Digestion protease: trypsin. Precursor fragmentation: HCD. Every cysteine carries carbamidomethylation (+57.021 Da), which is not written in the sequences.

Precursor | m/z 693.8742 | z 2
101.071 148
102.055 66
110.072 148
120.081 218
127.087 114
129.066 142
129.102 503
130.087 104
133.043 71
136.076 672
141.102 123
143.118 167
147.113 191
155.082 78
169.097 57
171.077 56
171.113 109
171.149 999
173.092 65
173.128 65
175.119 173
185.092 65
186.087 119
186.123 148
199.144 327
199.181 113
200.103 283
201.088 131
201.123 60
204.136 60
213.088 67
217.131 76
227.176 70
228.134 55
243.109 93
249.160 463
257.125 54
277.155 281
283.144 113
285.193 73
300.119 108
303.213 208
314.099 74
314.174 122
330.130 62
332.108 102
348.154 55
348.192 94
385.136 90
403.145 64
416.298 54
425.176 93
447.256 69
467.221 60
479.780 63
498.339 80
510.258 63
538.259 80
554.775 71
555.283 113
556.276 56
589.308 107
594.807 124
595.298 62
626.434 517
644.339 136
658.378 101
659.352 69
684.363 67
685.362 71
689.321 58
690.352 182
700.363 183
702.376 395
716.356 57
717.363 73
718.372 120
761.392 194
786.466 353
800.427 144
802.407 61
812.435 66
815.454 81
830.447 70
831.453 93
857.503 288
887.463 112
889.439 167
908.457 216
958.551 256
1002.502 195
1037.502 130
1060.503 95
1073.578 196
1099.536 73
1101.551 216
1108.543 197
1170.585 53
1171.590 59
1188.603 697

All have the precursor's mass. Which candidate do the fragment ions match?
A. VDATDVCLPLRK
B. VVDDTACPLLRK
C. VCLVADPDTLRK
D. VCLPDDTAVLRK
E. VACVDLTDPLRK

VVDDTACPLLRK, labeled B.

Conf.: high
Assigned peaks: 129.102: y1-H2O | 130.087: y1-NH3 | 133.043: C(cam) immonium | 147.113: y1 | 171.149: a2 | 199.144: b2 | 303.213: y2 | 314.099: internal DDT-H2O | 314.174: b3 | 330.130: internal VDD | 332.108: internal DDT | 403.145: internal DDTA | 416.298: y3 | 479.780: y8 2+ | 594.807: y10 2+ | 626.434: y5 | 644.339: y11 2+ | 685.362: precursor-NH3 2+ | 786.466: y6 | 857.503: y7 | 958.551: y8 | 1073.578: y9 | 1170.585: y10-H2O | 1171.590: y10-H2O M+1 | 1188.603: y10